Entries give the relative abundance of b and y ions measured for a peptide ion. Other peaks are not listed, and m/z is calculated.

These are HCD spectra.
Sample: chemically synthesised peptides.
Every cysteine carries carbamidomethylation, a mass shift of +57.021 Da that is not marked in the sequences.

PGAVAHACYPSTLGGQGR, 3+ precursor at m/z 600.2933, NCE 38
155.081 19 b2
175.119 17 y1
226.119 21 b3
232.140 3 y2
267.145 40 b6^2
302.664 18 b7^2
325.187 22 b4
360.199 5 y3
382.679 34 b8^2
396.224 18 b5
417.220 18 y4
474.242 100 y5
533.283 21 b6
556.253 2 b11^2
587.326 45 y6
604.320 20 b7
688.374 39 y7
702.328 5 y13^2
764.351 21 b8
775.406 46 y8
851.410 2 y17^2
872.458 81 y9
927.414 28 b9
1035.522 11 y10
1195.552 11 y11
1266.590 26 y12

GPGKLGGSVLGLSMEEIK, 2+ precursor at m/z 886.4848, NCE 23
147.113 13 y1
260.197 37 y2
340.198 72 b4
389.239 12 y3
453.282 99 b5
510.303 36 b6
567.325 14 b7
649.323 17 y5
654.357 11 b8
736.355 58 y6
753.425 58 b9
756.890 30 b16^2
780.937 31 y15^2
809.448 54 y16^2
813.432 38 b17^2
849.439 19 y7
866.509 90 b10
906.460 82 y8
1019.544 54 y9
1036.615 39 b12
1118.613 14 y10
1262.666 16 y12
1319.688 100 y13
1432.772 53 y14

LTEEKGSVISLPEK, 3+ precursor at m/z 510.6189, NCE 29
147.113 27 y1
187.108 5 y3^2
215.139 26 b2
343.708 6 y6^2
373.208 68 y3
422.724 4 b8^2
465.269 8 y9^2
479.266 4 b9^2
486.292 13 y4
529.316 11 y10^2
573.324 66 y5
593.838 13 y11^2
601.319 10 b5
658.359 57 y12^2
686.408 29 y6
708.883 100 y13^2
745.373 11 b7
844.441 20 b8
929.530 13 y9

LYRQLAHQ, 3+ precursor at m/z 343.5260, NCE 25
147.076 19 y1
281.161 1 b4^2
284.135 8 y2
355.172 7 y3
376.712 22 y6^2
433.256 2 b3
458.243 100 y7^2
468.257 2 y4
561.314 5 b4
745.436 5 b6

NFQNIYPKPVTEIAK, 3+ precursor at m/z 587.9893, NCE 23
147.113 2 y1
218.150 1 y2
262.119 17 b2
379.226 4 y7^2
390.177 6 b3
443.274 3 y8^2
491.800 11 y9^2
504.220 1 b4
573.332 23 y10^2
617.304 3 b5
629.874 6 y11^2
686.895 39 y12^2
750.925 100 y13^2
757.445 11 y7
780.367 2 b6
824.459 12 y14^2
982.593 5 y9
1145.656 2 y10

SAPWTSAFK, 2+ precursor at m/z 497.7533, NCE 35
147.113 31 y1
159.076 17 b2
294.181 15 y2
365.218 3 y3
418.719 100 y7^2
452.250 10 y4
543.256 4 b5
553.298 46 y5
739.377 34 y6
836.430 23 y7

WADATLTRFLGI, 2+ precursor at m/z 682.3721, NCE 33
132.102 15 y1
189.123 13 y2
258.124 29 b2
373.151 30 b3
531.772 6 b9^2
545.235 6 b5
605.377 11 y5
706.425 40 y6
819.509 53 y7
915.468 10 b8
920.556 67 y8
991.594 45 y9
1062.537 8 b9
1106.620 100 y10
1177.658 45 y11
1232.642 10 b11

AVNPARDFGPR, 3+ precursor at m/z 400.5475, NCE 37
171.113 29 b2
175.119 38 y1
272.172 19 y2
329.193 22 y3
374.198 6 y6^2
409.717 15 y7^2
458.243 90 y8^2
476.262 100 y4
515.265 72 y9^2
564.799 8 y10^2
591.289 24 y5

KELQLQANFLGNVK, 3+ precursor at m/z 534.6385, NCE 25
147.113 7 y1
246.181 4 y2
250.147 9 b4^2
258.145 3 b2
265.668 5 y5^2
306.689 14 b5^2
339.203 10 y6^2
360.224 5 y3
370.719 23 b6^2
371.229 15 b3
396.224 6 y7^2
406.237 11 b7^2
417.246 100 y4
431.743 2 y8^2
463.259 6 b8^2
495.772 5 y9^2
499.287 59 b4
530.330 93 y5
536.793 24 b9^2
552.314 4 y10^2
593.335 1 b10^2
612.372 51 b5
616.343 2 y11^2
672.885 1 y12^2
677.398 58 y6
728.401 3 b13^2
740.430 32 b6
791.441 52 y7
811.467 17 b7
862.478 62 y8
925.510 25 b8
990.537 5 y9
1072.579 10 b9

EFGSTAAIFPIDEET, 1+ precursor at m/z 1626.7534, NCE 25
493.178 1 y4
593.257 2 b6
664.294 9 b7
703.314 79 y6
777.378 27 b8
850.383 100 y7
924.446 42 b9
963.467 11 y8
1021.499 3 b10
1034.504 10 y9
1105.541 4 y10
1134.583 8 b11
1206.589 2 y11
1249.610 4 b12
1293.621 1 y12
1350.642 3 y13
1378.652 5 b13
1507.695 8 b14

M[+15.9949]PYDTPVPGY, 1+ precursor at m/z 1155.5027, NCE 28
245.095 11 b2
336.155 100 y3
408.159 15 b3
435.224 2 y4
523.186 22 b4
532.277 24 y5
624.233 69 b5
633.324 11 y6
721.286 8 b6
748.351 2 y7
820.355 79 b7
911.415 1 y8
917.407 3 b8
974.429 3 b9
1008.467 3 y9

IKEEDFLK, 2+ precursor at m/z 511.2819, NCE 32
147.113 22 y1
242.186 13 b2
260.197 11 y2
371.229 6 b3
381.687 1 b6^2
407.265 17 y3
454.740 71 y7^2
500.271 1 b4
522.292 9 y4
615.298 5 b5
651.335 16 y5
762.367 23 b6
780.377 100 y6
875.451 3 b7
908.472 32 y7